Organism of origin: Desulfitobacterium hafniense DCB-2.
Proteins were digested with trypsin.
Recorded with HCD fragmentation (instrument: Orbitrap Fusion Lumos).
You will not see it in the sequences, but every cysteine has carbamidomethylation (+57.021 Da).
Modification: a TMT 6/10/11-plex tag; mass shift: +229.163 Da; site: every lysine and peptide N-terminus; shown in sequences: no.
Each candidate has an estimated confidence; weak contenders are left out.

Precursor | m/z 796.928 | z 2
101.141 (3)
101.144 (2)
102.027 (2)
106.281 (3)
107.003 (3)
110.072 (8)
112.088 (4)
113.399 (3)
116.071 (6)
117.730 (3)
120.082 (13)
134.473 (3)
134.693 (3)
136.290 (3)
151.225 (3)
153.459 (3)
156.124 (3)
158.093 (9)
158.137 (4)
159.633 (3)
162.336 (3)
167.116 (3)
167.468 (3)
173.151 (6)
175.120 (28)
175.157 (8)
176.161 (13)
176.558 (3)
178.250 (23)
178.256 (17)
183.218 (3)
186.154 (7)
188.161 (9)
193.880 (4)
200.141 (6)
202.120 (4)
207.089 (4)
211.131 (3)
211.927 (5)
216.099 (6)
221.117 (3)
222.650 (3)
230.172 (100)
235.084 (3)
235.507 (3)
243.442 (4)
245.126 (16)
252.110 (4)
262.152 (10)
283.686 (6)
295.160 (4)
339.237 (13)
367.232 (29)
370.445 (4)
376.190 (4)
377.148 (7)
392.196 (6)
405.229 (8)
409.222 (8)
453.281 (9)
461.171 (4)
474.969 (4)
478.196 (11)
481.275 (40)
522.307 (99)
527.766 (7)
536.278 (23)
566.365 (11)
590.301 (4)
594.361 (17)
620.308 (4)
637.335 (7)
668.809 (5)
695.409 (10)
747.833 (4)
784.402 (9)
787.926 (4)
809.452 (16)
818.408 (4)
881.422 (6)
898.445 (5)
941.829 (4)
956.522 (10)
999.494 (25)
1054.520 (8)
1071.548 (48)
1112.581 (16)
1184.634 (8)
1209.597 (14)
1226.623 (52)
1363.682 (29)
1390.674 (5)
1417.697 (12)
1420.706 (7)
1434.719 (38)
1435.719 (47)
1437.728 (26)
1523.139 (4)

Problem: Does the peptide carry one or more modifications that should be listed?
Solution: None.

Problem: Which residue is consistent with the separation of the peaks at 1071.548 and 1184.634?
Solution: With a residue mass of 113.084, leucine or isoleucine (L/I) matches the gap of 113.086.

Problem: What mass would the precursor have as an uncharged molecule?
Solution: The m/z less the proton mass (1.00728), all multiplied by 2, is 1591.841 Da.

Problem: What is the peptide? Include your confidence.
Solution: {"HNITNFDLFSR": 0.99}

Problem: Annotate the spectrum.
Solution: 175.120 is y1, 262.152 is y2, 409.222 is y3, 522.307 is y4, 637.335 is y5, 784.402 is y6, 898.445 is y7, 999.494 is y8, 1112.581 is y9, 1226.623 is y10, 367.232 is b1, 481.275 is b2, 594.361 is b3, 695.409 is b4, 809.452 is b5, 405.229 is b5++, 956.522 is b6, 1071.548 is b7, 536.278 is b7++, 1184.634 is b8, 158.093 is y1-NH3, 245.126 is y2-NH3, 392.196 is y3-NH3, 620.308 is y5-NH3, 881.422 is y7-NH3, 1209.597 is y10-NH3, 1054.520 is b7-NH3, 527.766 is b7-NH3++, 339.237 is a1, 453.281 is a2, 566.365 is a3, 787.926 is prec-H2O++, 216.099 is int TN, 376.190 is int FDL, 377.148 is int NFD, 478.196 is int TNFD, 110.072 is imm. H, 112.088 is imm. R-NH3, 120.082 is imm. F, 230.172 is cleaved tag